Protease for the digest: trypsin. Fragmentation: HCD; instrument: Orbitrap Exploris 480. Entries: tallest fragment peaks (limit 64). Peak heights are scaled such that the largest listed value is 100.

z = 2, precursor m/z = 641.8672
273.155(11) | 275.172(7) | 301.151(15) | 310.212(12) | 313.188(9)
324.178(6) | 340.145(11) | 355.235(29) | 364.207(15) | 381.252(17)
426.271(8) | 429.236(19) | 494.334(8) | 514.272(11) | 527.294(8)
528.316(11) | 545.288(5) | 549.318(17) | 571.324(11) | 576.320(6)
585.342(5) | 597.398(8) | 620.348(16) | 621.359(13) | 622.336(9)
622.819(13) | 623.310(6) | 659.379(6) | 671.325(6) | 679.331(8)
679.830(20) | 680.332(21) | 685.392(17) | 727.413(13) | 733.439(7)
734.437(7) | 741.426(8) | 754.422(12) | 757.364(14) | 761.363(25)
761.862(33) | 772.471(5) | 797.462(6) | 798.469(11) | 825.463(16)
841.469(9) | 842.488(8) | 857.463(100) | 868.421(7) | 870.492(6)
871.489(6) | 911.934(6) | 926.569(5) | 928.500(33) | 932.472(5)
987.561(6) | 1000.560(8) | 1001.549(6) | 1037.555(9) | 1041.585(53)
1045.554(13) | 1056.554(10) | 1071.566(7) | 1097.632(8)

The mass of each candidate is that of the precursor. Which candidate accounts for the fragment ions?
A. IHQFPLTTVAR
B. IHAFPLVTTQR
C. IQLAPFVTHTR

Option C.

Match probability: 99%
Interpreted peaks:
313.188: int(QLA)
355.235: b3
426.271: b4
429.236: y7++
514.272: y4
576.320: y10-H2O++
857.463: y7
928.500: y8
1041.585: y9
Probably co-isolated: VSGGVYNGDAEHIAFLNR, 3+, precursor 640.32. Ions: b4 301.151, y4 549.318, y5 620.348, y6 733.439, y7 870.492